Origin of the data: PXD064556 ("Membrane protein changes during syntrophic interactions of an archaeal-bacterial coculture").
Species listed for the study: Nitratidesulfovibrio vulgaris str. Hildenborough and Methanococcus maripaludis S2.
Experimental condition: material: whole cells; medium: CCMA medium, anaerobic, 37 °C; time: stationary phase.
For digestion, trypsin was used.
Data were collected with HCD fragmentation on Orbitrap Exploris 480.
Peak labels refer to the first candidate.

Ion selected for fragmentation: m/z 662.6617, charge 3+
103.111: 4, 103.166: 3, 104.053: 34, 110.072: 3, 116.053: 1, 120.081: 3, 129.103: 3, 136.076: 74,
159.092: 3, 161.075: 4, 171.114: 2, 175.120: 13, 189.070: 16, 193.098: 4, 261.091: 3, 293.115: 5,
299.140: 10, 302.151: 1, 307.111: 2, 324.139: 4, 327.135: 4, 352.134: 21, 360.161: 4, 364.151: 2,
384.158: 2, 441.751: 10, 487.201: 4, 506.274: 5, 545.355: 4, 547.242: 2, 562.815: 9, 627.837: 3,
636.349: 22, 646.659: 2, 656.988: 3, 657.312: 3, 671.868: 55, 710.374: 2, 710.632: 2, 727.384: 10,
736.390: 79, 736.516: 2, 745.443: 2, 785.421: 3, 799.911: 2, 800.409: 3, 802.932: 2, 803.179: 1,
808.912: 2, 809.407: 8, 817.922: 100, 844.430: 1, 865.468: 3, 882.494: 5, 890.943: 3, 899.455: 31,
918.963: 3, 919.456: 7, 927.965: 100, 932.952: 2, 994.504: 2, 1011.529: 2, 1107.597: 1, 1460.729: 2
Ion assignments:
ion	m/z
y1 +R	175.120
y4 +TLR	545.355
y7 +HAE	882.494
y7^2+	441.751
y8 +E	1011.529
y8^2+	506.274
y9^2+ +L	562.815
y10^2+ +F	636.349
y11^2+ +A	671.868
y12^2+ +E	736.390
y13^2+ +Y	817.922
y14^2+ +Y	899.455
y15^2+ +G	927.965
b2 +MG	189.070
b3 +Y	352.134
y7-17	865.468
y8-17	994.504
y9-17	1107.597
y10-17^2+	627.837
y12-18^2+	727.384
y13-18^2+	808.912
y13-17^2+	809.407
y14-17^2+	890.943
y15-18^2+	918.963
y15-17^2+	919.456
a2	161.075
a3	324.139
prec-17^3+	656.988
internal YE	293.115
internal YY-28	299.140
internal YY	327.135
internal YEA	364.151
internal GYY	384.158
imm. M	104.053
imm. H	110.072
imm. F	120.081
imm. Y	136.076
Match: MGYYEAFLEHAETLRR
Confidence: very high
Elemental formula: C89H132N24O26S
Calculated mass: 1984.9465 Da
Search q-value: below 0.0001
Protein match: Exodeoxyribonuclease III (xth, Q726D2)
Position in protein: 126-141
Neutral mass: 1984.963 Da